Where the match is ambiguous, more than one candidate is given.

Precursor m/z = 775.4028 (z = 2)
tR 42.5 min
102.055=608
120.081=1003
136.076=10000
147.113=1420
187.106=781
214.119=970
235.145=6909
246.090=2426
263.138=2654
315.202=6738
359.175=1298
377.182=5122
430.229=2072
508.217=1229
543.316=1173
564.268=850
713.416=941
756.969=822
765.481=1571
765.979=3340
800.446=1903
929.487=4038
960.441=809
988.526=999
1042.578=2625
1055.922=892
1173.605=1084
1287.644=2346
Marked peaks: imm Y at 136.076, a2 at 235.145, y3 at 315.202, b3 at 377.182, y9 at 929.487, b2 at 263.138, y10 at 1042.578, NM internal at 246.090, y12 at 1287.644, y4 at 430.229, y8 at 800.446, y1 at 147.113, b3-H2O at 359.175, b4 at 508.217, y5 at 543.316, y11 at 1173.605, VN internal at 214.119, y7 at 713.416, imm E at 102.055
Proposed peptides: {"YVNMIESGIIDPAK": 0.99}
Modifications: none
Elemental formula: C69H112N16O22S
Calculated mass: 1548.7858 Da
Precursor mass error: +3.4 ppm
Cleavages seen: 10 of 13
Neutral mass: 1548.791 Da
Order not fixed by the main ion series: Y1-V2, G8-I9, P12-A13

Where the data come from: Enzyme used for proteolysis: trypsin. Instrument = Q Exactive HF; fragmentation = HCD.